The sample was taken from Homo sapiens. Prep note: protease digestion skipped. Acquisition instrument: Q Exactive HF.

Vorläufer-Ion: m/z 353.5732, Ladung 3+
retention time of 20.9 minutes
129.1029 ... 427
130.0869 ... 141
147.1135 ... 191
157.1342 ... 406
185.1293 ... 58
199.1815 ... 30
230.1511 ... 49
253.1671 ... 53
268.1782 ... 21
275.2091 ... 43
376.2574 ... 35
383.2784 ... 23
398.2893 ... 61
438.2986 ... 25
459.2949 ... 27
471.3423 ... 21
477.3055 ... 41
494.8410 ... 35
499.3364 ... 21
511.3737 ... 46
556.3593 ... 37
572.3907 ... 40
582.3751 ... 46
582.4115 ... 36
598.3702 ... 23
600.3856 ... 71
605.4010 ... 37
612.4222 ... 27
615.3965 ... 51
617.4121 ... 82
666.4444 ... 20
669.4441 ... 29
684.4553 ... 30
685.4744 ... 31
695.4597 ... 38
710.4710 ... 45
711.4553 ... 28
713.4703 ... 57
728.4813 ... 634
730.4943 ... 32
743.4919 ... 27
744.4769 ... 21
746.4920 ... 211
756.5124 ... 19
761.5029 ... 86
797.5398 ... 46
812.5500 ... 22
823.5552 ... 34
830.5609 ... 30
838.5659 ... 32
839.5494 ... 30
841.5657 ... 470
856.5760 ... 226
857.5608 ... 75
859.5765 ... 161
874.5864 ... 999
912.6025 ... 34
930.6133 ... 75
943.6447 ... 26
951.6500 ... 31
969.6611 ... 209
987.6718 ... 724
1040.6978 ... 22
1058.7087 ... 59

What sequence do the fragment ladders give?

Precursor (3+) at m/z 353.5732: neutral mass 1057.698 Da.

Here is the y series, read from the C-terminus and starting from water plus a proton (19.018):
y1 147.1135: +128.0957 = K
y2 275.2091: +128.0956 = K
y3 376.2574: +101.0483 = T
y4 477.3055: +101.0481 = T
y5 605.4010: +128.0955 = K
y6 761.5029: +156.1019 = R
y7 874.5864: +113.0835 = L/I
y8 987.6718: +113.0854 = L/I
What is left from the last y ion to MH+: 71.03 = A

b ladder, read from the N-terminal end, beginning with a proton (1.007):
b2 185.1293: +184.1220 = a mass that would fit A + L/I
b(n) 582.4115: +397.2822 = residues not identified by this step
b(n) 912.6025: +330.1910 = residues not identified by this step
Last b ion to whole peptide (MH+, less water): 128.09 = K

So the match is ALIRKTTKK, and its mass works out to 1057.697 Da. The ladders do not distinguish L from I.

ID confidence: 99%
Fragment annotation: y1 +K (147.1135), y2 +K (275.2091), y3 +T (376.2574), y4 +T (477.3055), y5 +K (605.4010), y6 +R (761.5029), y7 +I (874.5864), y8 +L (987.6718), b2 +AL (185.1293), b5 +IRK (582.4115), b8 +TTK (912.6025), y1-H2O (129.1029), y1-NH3 (130.0869), y4-H2O (459.2949), y4-H2O^2 (230.1511), y6-H2O (743.4919), y6-NH3 (744.4769), y7-H2O (856.5760), y7-NH3 (857.5608), y8-H2O (969.6611), a2 (157.1342), parent (1058.7087), int LIR (383.2784), int IRK (398.2893), int IRKT (499.3364), int LIRK (511.3737)